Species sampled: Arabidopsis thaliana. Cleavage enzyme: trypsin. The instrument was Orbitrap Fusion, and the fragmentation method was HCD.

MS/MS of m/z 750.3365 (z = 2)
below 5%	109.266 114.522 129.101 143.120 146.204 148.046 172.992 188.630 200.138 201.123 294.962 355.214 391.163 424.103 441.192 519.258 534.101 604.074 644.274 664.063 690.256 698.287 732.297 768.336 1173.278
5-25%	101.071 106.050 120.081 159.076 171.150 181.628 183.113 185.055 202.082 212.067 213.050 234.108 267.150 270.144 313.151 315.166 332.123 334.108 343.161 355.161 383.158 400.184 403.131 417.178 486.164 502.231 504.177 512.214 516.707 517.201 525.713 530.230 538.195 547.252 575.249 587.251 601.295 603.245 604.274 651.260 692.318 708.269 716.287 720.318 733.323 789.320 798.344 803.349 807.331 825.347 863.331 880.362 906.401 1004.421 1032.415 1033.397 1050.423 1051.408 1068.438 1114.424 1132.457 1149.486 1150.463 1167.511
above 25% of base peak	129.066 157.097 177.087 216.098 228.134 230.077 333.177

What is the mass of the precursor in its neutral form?
Mass (neutral) 1498.658 Da, computed as (m/z − 1.00728) × 2.

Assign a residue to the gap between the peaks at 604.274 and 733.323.
Gap of 129.049 observed, consistent with residue mass 129.043 for glutamate (E).

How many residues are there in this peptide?
Its length is 15 residues.

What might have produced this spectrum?
DNLGFGEM(+15.99)STVVGAS
Certainty: almost certain, 98%
Close rivals: none in contention

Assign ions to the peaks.
internal-GA-CO = 101.071, y1 = 106.050, imm F = 120.081, internal-GA = 129.066, internal-VG-CO = 129.101, internal-VG = 157.097, y2-H2O = 159.076, y2 = 177.087, internal-TV-H2O = 183.113, internal-NL-CO = 200.138, internal-TV = 201.123, a2 = 202.082, b2-H2O = 212.067, b2-NH3 = 213.050, y3-H2O = 216.098, internal-NL = 228.134, b2 = 230.077, y3 = 234.108, a3 = 315.166, y4 = 333.177, internal-GEM(+15.99) = 334.108, b3 = 343.161, b4-NH3 = 383.158, internal-GFGE = 391.163, b4 = 400.184, a5 = 519.258, b5-NH3 = 530.230, b5 = 547.252, b6-NH3 = 587.251, b6 = 604.274, b7-NH3 = 716.287, b7 = 733.323, b8-NH3 = 863.331, b8 = 880.362, b10-H2O = 1050.423, b10-NH3 = 1051.408, b10 = 1068.438, b11-H2O = 1149.486, b11-NH3 = 1150.463, b11 = 1167.511

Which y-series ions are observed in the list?
y1, y2, y3 and y4.